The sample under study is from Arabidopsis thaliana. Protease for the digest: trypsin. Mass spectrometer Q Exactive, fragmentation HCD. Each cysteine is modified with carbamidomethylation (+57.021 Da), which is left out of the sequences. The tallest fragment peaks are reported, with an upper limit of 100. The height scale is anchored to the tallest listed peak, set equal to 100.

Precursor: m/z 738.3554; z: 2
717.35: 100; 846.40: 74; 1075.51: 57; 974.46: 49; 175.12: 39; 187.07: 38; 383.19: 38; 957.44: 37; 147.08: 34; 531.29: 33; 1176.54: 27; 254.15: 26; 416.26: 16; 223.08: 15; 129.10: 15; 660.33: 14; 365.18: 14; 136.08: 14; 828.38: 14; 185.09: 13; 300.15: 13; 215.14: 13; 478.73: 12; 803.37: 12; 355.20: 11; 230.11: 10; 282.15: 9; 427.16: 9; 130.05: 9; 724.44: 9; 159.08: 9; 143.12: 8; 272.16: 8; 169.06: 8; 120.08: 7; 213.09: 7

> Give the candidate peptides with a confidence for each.
EGLTTQEGEDRIQ [high]

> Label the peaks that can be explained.
y6 (717.35) | y7 (846.40) | y9 (1075.51) | y8 (974.46) | b2 (187.07) | b4-18 (383.19) | y8-17 (957.44) | y1 (147.08) | y4 (531.29) | y10 (1176.54) | y3 (416.26) | y5 (660.33) | y7-18 (828.38) | b3 (300.15) | LT internal (215.14) | y8-18^2+ (478.73) | TQ internal (230.11) | b3-18 (282.15) | y1-17 (130.05) | a2 (159.08) | a3 (272.16) | b2-18 (169.06)

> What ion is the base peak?
Ion: y6. m/z: 717.35. Corresponds to the last 6 residues (GEDRIQ), charge 1+.

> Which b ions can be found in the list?
b2 and b3.

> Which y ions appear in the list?
y1, y3, y4, y5, y6, y7, y8, y9 and y10.